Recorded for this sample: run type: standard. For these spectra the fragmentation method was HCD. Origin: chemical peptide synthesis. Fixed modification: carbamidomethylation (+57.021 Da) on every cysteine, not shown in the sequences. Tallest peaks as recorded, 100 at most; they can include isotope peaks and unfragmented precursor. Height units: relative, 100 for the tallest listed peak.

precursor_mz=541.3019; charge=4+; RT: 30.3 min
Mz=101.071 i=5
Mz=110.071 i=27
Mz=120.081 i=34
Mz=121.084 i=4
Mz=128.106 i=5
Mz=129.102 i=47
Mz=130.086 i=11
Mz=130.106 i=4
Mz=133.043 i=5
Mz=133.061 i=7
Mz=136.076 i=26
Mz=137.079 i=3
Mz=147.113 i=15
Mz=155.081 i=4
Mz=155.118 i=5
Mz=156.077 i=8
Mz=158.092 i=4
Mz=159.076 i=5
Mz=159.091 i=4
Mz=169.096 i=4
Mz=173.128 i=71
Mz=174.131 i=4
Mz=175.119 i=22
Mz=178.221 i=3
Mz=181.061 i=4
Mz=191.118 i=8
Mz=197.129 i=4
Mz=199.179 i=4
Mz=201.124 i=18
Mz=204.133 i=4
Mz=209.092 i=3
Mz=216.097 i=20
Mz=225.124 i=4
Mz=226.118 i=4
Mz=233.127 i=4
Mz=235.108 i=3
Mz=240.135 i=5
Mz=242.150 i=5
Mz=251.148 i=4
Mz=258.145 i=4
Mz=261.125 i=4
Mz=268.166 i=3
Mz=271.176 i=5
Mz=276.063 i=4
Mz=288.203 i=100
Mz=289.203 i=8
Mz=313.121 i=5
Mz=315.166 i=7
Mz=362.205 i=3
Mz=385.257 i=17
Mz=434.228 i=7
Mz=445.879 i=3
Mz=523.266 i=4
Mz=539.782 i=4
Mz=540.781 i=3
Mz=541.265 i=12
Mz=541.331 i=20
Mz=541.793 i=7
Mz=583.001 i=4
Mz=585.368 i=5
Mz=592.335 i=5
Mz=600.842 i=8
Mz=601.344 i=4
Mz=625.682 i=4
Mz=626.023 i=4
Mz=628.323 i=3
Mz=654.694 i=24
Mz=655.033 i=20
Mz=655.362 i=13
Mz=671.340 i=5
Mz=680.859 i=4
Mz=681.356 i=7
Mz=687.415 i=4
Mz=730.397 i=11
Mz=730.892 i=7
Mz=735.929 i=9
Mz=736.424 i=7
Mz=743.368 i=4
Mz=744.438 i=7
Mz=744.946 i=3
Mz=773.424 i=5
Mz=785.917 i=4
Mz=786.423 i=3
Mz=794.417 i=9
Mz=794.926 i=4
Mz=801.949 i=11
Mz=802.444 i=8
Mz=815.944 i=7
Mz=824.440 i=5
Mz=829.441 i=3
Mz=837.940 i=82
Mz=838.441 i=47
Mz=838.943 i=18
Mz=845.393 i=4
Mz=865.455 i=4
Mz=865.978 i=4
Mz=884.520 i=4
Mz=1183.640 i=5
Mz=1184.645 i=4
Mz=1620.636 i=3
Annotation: 101.071 immonium Q; 133.043 immonium C(cam); 158.092 y1-17; 173.128 a2; 174.131 a2 isotope; 175.119 y1; 201.124 b2; 271.176 y2-17; 288.203 y2; 289.203 y2 isotope; 315.166 internal VSQ; 583.001 y15^3; 625.682 y16^3; 654.694 y17^3; 655.033 y17^3 isotope; 655.362 y17^3 2nd isotope; 735.929 y13-17^2; 736.424 y13-17^2 isotope; 744.438 y13^2; 744.946 y13^2 isotope; 815.944 y14-17^2; 884.520 y8
Sequence: TVSQVCPPPRRPLTVADIR
Confidence: 90%
Elemental formula: C93H160N30O27S
Calculated monoisotopic mass: 2161.1790 Da
Intensity explained: 34%
Bond coverage: 7 of 18
Measured neutral mass: 2161.178 Da
Order not fixed by the main ion series: T1-V2, V5-C6, P7-R11, P12-D17